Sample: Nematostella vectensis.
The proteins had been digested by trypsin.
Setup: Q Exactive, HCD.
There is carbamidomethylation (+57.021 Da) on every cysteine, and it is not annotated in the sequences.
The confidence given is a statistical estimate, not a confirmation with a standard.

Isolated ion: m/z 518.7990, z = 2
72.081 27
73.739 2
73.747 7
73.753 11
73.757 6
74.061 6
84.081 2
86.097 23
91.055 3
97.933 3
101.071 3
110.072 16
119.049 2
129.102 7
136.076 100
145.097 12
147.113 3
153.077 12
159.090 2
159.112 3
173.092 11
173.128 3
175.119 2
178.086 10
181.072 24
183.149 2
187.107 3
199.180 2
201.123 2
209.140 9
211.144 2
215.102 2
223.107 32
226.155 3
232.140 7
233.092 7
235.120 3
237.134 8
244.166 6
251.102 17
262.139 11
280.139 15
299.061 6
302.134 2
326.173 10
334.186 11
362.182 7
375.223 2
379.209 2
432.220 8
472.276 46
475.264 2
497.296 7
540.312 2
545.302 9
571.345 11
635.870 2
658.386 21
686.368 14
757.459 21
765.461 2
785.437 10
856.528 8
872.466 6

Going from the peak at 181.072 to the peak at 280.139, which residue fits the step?
A gap of 99.067 fits valine (V), residue mass 99.068.

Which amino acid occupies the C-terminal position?
Arginine, R.

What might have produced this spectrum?
  (+43.01)-HVVLLAEGR | 90%

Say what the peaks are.
imm V: 72.081
b1: 181.072
imm L/I: 86.097
y7: 757.459
y6: 658.386
imm H: 110.072
b2: 280.139
a1: 153.077
y5: 545.302
y8: 856.528
y4: 432.220
y2: 232.140
b3: 379.209
y1: 175.119